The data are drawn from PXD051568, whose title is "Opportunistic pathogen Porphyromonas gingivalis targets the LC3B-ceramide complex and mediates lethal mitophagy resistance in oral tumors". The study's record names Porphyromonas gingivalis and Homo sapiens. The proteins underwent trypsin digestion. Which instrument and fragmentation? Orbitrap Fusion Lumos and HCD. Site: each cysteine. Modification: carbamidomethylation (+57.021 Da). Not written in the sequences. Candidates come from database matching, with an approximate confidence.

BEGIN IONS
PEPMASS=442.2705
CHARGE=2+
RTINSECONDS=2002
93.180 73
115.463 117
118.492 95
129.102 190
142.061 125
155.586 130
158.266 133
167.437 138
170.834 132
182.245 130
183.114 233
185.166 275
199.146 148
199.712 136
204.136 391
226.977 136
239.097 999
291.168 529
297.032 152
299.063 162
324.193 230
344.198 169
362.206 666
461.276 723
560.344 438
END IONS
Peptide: [Gln->pyro-Glu]-QVIVVASGK, firm
Monoisotopic mass: 882.5175 Da
Bond coverage: 5 of 8
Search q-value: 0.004
Protein match: Iron-sulfur cluster transfer protein NUBPL (NUBPL, Q8TB37)
Neutral mass: 882.526 Da
Order taken from the database: Q1-I3, G8-K9
Fragment ions: 129.102 y1-H2O, 183.114 a2, 199.146 internal VV, 204.136 y2, 291.168 y3, 324.193 b3, 344.198 y4-H2O, 362.206 y4, 461.276 y5, 560.344 y6